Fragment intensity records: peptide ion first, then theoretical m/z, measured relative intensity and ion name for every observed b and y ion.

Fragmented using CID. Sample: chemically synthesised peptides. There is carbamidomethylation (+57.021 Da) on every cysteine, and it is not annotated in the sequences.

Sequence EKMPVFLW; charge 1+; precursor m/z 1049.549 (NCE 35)
389.185	2	b3
465.250	1	y3
486.238	3	b4
564.318	2	y4
585.307	9	b5
661.371	25	y5
732.375	20	b6
792.411	10	y6
845.459	100	b7
920.506	2	y7

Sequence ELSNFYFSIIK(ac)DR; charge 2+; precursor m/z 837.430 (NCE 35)
290.146	8	y2
444.209	2	b4
460.251	42	y3
460.764	6	y7 2+
573.336	100	y4
591.277	12	b5
615.830	2	y9 2+
672.851	1	y10 2+
686.420	18	y5
716.367	11	y11 2+
754.341	9	b6
772.909	1	y12 2+
773.452	68	y6
901.409	8	b7
920.520	71	y7
988.441	3	b8
1083.583	85	y8
1101.525	8	b9
1214.609	10	b10
1230.652	15	y9
1344.695	5	y10
1384.715	5	b11
1431.727	6	y11
1499.742	2	b12

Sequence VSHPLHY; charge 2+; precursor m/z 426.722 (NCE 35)
182.081	63	y1
187.108	5	b2
319.140	7	y2
324.167	20	b3
333.672	100	y5 2+
336.185	52	b6 2+
377.188	26	y6 2+
432.224	2	y3
529.277	51	y4
534.303	3	b5
666.336	8	y5
671.362	59	b6
753.368	3	y6

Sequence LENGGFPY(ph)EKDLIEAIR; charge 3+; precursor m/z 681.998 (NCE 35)
243.134	6	b2
357.177	3	b3
359.240	3	y3
414.198	1	b4
471.220	1	b5
479.290	2	y8 2+
488.283	9	y4
601.367	24	y5
618.288	7	b6
665.326	6	y10 2+
714.451	96	y6
715.341	4	b7
722.313	3	b12 2+
778.855	2	b13 2+
787.387	16	y12 2+
815.897	17	y13 2+
829.478	3	y7
844.408	24	y14 2+
901.430	100	y15 2+
935.437	1	b16 2+
957.573	7	y8
958.371	2	b8
965.951	5	y16 2+

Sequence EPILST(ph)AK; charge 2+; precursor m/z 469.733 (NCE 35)
147.113	8	y1
218.150	2	y2
227.103	3	b2
243.602	2	y4 2+
340.187	1	b3
356.686	20	y6 2+
399.164	27	y3
405.212	3	y7 2+
453.271	12	b4
486.196	100	y4
540.303	2	b5
599.280	38	y5
712.364	7	y6
792.354	10	b7
809.417	4	y7